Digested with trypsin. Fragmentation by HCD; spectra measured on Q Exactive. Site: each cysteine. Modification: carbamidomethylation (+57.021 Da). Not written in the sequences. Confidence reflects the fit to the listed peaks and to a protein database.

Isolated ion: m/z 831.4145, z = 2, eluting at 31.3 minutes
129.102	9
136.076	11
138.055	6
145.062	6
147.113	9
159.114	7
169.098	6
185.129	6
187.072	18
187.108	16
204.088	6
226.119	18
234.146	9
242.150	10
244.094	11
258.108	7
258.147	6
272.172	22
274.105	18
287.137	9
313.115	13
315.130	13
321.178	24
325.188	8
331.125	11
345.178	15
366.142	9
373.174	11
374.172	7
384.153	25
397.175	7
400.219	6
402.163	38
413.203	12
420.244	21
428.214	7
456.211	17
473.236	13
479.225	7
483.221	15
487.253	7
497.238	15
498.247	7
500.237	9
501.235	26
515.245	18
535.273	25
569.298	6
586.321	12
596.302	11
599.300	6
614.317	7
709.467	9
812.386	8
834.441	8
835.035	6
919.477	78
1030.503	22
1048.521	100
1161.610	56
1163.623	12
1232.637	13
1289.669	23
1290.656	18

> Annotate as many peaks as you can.
ion	m/z
y10	1048.521
y9	919.477
y11	1161.610
b6	501.235
y5	535.273
y3	321.178
y13	1289.669
y10-H2O	1030.503
y4	420.244
internal SGE	274.105
internal GE	187.072
b3-H2O	226.119
b2	187.108
a4	345.178
b6-H2O	483.221
internal GEGA	315.130
a6	473.236
y12	1232.637
a7	586.321
internal PTVD	413.203
internal GEG	244.094
b7-H2O	596.302
b4	373.174
internal SGEG	331.125
internal GAI	242.150
y2	234.146
y1-H2O	129.102
y1	147.113
b9-H2O	812.386
b7	614.317
internal EGA	258.108
a2	159.114
b2-H2O	169.098
internal SG	145.062
internal AI	185.129

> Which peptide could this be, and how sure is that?
* VSGEGAIESPTVDVSSK - confident, 99%

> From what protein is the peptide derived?
UDP-D-apiose/UDP-D-xylose synthase 1 (AXS1, Q9ZUY6, Arabidopsis thaliana), residues 312 to 328; the same sequence is also encoded elsewhere (other genes: 1).

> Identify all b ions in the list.
b2, b4, b6 and b7.